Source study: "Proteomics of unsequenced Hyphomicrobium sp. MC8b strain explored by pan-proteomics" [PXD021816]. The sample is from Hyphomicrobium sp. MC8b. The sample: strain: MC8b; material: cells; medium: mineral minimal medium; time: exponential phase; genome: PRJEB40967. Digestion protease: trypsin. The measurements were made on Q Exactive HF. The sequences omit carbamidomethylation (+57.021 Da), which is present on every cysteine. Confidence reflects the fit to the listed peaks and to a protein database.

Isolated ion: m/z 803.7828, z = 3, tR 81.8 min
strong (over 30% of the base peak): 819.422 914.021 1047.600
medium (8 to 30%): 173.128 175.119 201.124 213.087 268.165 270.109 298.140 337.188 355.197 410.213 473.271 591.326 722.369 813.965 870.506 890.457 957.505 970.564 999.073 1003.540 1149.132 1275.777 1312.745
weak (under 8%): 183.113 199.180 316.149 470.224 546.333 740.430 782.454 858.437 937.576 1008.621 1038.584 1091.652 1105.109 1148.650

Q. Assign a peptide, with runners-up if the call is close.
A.
1. ISDPGLSISARPVLLAPMATMLR	0.99

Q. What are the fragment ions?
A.
1047.600 y20 2+
914.021 y17 2+
819.422 y7
1312.745 y12
999.073 y19 2+
813.965 y15 2+
870.506 y16 2+
175.119 y1
268.165 internal-PGL
890.457 y8
722.369 y6
970.564 y18 2+
270.109 internal-DPG
201.124 b2
591.326 y5
1003.540 y9
173.128 a2
298.140 b3-H2O
213.087 internal-DP
355.197 internal-PGLS
410.213 y7 2+
470.224 b5
1105.109 y21 2+
316.149 b3
183.113 b2-H2O
1038.584 y20-H2O 2+

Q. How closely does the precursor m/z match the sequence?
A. Theoretical m/z 803.7834; mass error -0.7 ppm.